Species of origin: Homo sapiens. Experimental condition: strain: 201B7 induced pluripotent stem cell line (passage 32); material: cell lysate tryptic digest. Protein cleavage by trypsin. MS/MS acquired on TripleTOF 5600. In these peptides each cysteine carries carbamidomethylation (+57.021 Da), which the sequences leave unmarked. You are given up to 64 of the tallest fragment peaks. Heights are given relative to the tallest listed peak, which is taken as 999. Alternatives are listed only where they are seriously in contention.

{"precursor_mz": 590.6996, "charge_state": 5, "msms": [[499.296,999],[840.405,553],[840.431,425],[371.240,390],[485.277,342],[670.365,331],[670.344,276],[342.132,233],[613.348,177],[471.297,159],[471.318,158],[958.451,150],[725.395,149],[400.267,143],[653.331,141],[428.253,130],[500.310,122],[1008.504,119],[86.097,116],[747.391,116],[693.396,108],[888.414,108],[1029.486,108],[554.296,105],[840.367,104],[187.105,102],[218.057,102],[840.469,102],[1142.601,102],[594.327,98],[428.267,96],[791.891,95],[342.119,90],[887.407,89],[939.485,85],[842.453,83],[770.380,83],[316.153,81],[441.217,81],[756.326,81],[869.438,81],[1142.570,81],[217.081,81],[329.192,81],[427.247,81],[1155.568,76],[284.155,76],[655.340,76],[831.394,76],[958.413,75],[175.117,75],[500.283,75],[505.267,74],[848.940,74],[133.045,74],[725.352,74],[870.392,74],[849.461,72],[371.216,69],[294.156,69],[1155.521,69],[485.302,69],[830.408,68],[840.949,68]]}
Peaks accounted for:
  175.12 y1 +R
  371.24 y3 +PV
  485.28 y4 +N
  613.35 y5 +Q
  670.37 y6 +G
  830.41 y7 +C
  887.41 y8 +G
  958.45 y9 +A
  1029.49 y10 +A
  1142.57 y11 +L
  791.89 y15^2
  329.19 b3 +RAT
  428.27 b4 +V
  499.30 b5 +A
  725.40 b7 +PE
  840.43 b8 +D
  939.49 b9 +V
  1155.57 b11 +SE
  653.33 y6-NH3
  870.39 y8-NH3
  1008.50 b10-H2O
  400.27 a4
  217.08 internal SE
  218.06 internal GC
  294.16 internal GHV
  342.13 internal PED
  86.10 immonium L/I
Sequences that fit:
1. RATVAPEDVSEVIFGHVLAAGCGQNPVR - firm
Mods: only the fixed ones | Theoretical neutral mass: 2948.4927 Da | Precursor mass error: -10.5 ppm | Matched intensity: 55% | Backbone bonds with an ion: 18 of 27 | Order taken from the database: R1-T3, P6-E7, S10-E11, V12-I13, F14-V17, P26-V27